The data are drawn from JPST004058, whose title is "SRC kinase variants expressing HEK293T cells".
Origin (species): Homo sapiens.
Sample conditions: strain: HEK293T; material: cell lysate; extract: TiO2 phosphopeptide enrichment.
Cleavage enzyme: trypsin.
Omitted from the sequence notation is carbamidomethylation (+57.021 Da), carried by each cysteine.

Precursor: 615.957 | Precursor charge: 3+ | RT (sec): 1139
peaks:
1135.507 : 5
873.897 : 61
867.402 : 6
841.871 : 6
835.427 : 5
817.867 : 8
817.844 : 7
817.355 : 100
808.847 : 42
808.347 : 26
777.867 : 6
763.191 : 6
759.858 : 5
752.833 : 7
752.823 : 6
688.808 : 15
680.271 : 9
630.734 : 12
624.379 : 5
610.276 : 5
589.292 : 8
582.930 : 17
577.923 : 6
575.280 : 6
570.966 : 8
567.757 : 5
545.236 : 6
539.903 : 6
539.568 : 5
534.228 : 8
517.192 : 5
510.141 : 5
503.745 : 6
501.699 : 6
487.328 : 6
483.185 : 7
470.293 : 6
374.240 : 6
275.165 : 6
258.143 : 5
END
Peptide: VLEENQEHY(+79.97)HIVQK
Match confidence: near certain
Calculated monoisotopic mass: 1844.8458 Da
Intensity explained: 65%
Precursor neutral mass: 1844.849 Da
Order not fixed by the main ion series: E4-Y9, V12-K14
Peaks accounted for: 258.14 is y2-NH3+, 374.24 is y3+, 470.29 is y4-NH3+, 487.33 is y4+, 510.14 is internal-EHY(+79.97), 545.24 is y12+++, 582.93 is y13+++, 610.28 is prec-NH3+++, 624.38 is y5+, 680.27 is b10++, 752.83 is y11++, 808.35 is y12-H2O++, 808.85 is y12-NH3++, 817.36 is y12++, 841.87 is b13-NH3++, 873.90 is y13++